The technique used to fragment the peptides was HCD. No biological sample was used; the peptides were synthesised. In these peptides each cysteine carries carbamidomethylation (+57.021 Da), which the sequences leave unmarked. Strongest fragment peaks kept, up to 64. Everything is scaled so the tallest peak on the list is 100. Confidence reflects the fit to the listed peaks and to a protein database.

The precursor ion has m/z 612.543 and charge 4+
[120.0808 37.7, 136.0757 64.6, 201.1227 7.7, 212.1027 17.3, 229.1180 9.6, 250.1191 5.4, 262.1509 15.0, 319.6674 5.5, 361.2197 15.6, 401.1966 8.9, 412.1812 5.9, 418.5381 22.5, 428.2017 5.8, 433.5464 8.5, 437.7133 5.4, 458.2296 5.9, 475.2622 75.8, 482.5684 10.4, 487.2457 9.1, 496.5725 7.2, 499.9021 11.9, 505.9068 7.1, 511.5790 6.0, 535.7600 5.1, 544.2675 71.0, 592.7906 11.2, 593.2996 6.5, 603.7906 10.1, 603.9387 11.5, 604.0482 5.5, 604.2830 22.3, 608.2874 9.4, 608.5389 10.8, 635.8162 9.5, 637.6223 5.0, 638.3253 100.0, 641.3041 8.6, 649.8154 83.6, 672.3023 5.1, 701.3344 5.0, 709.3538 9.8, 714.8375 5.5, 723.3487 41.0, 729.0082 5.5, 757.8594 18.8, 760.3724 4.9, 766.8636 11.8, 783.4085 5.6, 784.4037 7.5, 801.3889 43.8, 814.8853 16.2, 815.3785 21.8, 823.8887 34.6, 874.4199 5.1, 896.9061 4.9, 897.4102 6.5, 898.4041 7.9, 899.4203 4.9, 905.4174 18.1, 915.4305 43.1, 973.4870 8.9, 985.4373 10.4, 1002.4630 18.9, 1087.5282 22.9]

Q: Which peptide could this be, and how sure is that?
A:
- VEGTHHVNVNPNFSNYYNVSR	very strong

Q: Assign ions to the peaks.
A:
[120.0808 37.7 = Imm-F, 136.0757 64.6 = Imm-Y, 201.1227 7.7 = a2, 212.1027 17.3 = int NP, 229.1180 9.6 = b2, 250.1191 5.4 = none, 262.1509 15.0 = y2, 319.6674 5.5 = y5++, 361.2197 15.6 = y3, 401.1966 8.9 = y6++, 412.1812 5.9 = none, 418.5381 22.5 = none, 428.2017 5.8 = none, 433.5464 8.5 = b12+++, 437.7133 5.4 = b8++, 458.2296 5.9 = none, 475.2622 75.8 = y4, 482.5684 10.4 = b13+++, 487.2457 9.1 = b9++, 496.5725 7.2 = none, 499.9021 11.9 = none, 505.9068 7.1 = none, 511.5790 6.0 = b14+++, 535.7600 5.1 = none, 544.2675 71.0 = b10++, 592.7906 11.2 = b11++, 593.2996 6.5 = none, 603.7906 10.1 = none, 603.9387 11.5 = none, 604.0482 5.5 = none, 604.2830 22.3 = none, 608.2874 9.4 = precursor-NH3++++, 608.5389 10.8 = precursor-NH3++++ M+1, 635.8162 9.5 = none, 637.6223 5.0 = none, 638.3253 100.0 = y5, 641.3041 8.6 = b12-NH3++, 649.8154 83.6 = b12++, 672.3023 5.1 = y11-NH3++, 701.3344 5.0 = none, 709.3538 9.8 = none, 714.8375 5.5 = b13-NH3++, 723.3487 41.0 = b13++, 729.0082 5.5 = none, 757.8594 18.8 = b14-H2O++, 760.3724 4.9 = b7, 766.8636 11.8 = b14++, 783.4085 5.6 = none, 784.4037 7.5 = none, 801.3889 43.8 = y6, 814.8853 16.2 = b15-H2O++, 815.3785 21.8 = b15-NH3++, 823.8887 34.6 = b15++, 874.4199 5.1 = b8, 896.9061 4.9 = b16-NH3++, 897.4102 6.5 = b16-NH3++ M+1, 898.4041 7.9 = y7-NH3, 899.4203 4.9 = none, 905.4174 18.1 = b16++, 915.4305 43.1 = y7, 973.4870 8.9 = b9, 985.4373 10.4 = y8-NH3, 1002.4630 18.9 = y8, 1087.5282 22.9 = b10]

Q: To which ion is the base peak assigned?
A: m/z: 638.3253 | Ion: y5 | Description: the last 5 residues (YNVSR), charge 1+